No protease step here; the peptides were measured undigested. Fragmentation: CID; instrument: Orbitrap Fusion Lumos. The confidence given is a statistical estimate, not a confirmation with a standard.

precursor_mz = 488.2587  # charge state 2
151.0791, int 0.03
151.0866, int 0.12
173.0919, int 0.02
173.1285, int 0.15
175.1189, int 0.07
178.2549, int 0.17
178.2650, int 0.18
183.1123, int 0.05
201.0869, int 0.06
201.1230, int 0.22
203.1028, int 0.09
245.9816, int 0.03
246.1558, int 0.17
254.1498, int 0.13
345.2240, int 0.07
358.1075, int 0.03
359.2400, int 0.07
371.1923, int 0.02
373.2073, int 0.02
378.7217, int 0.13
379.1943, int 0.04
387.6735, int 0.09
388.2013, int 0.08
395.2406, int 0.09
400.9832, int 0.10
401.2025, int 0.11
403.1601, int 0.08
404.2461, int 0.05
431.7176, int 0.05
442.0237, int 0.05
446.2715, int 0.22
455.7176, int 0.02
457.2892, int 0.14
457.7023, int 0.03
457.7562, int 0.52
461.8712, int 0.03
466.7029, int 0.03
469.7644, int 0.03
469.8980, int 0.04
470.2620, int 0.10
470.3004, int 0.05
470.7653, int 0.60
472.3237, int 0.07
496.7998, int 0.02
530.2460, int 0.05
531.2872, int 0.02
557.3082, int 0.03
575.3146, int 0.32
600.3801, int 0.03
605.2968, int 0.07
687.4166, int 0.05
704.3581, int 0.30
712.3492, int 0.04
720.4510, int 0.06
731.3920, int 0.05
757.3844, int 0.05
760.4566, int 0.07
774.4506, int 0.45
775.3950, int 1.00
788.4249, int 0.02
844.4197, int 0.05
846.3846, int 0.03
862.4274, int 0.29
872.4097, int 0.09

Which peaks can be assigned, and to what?
y1+ at 175.1189, y2+ at 246.1558, y3+ at 345.2240, y4+ at 446.2715, y5+ at 575.3146, y6+ at 704.3581, y7+ at 775.3950, y7++ at 388.2013, y8+ at 862.4274, y8++ at 431.7176, b2+ at 201.1230, b4+ at 401.2025, b5+ at 530.2460, y5-H2O+ at 557.3082, y7-H2O+ at 757.3844, y7-H2O++ at 379.1943, y8-H2O+ at 844.4197, b2-H2O+ at 183.1123, b3-H2O+ at 254.1498, b7-H2O+ at 712.3492, a2+ at 173.1285, a4+ at 373.2073, internal-AE-CO at 173.0919, internal-AE at 201.0869

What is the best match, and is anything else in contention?
ISAEETVAR 0.99
Probably mixed in: TTSSQILAR, 2+, precursor 488.77. Ions: b2+ at 203.1028, y3+ at 359.2400, y4+ at 472.3237, y5+ at 600.3801, y6+ at 687.4166, b7+ at 731.3920, y7+ at 774.4506